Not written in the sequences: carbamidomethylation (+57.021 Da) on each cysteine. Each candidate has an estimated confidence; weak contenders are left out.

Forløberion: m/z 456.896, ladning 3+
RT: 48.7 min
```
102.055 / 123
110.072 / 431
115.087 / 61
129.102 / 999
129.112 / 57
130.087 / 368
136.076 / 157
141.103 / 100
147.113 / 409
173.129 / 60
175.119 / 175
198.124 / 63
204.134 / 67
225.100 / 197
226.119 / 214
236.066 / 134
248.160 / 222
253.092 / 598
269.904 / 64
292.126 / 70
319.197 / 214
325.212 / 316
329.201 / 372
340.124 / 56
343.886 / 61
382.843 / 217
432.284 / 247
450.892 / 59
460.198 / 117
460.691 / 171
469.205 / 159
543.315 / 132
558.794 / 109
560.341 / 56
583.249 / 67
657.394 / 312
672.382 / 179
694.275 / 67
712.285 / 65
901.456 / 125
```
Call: DHSKDEPQLATK
Confidence in the match: almost certain, 99%
Chemical formula: C57H93N17O22
Share of listed intensity explained: 79%
Backbone bonds with an ion: 10 of 11
Protein match: Uncharacterized protein C1orf185 (C1orf185, Q5T7R7)
Residues: 102-113
Precursor neutral mass: 1367.666 Da
Peak assignments: 102.055 [Imm-E], 110.072 [Imm-H], 129.102 [y1-H2O+], 130.087 [y1-NH3+], 147.113 [y1+], 198.124 [int. PQ-CO], 225.100 [a2+], 226.119 [int. PQ], 248.160 [y2+], 253.092 [b2+], 292.126 [b5++], 319.197 [y3+], 329.201 [y6++], 340.124 [b3+], 432.284 [y4+], 450.892 [p-H2O+++], 460.198 [b8-H2O++], 460.691 [b8-NH3++], 469.205 [b8++], 543.315 [y5-NH3+], 558.794 [y10++], 560.341 [y5+], 583.249 [b5+], 657.394 [y6+], 694.275 [b6-H2O+], 712.285 [b6+], 901.456 [y8+]

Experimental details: Source organism: Homo sapiens. Experimental condition: material: ejaculated spermatozoa. Peptides were generated by digestion with trypsin. Method used for fragmentation: HCD.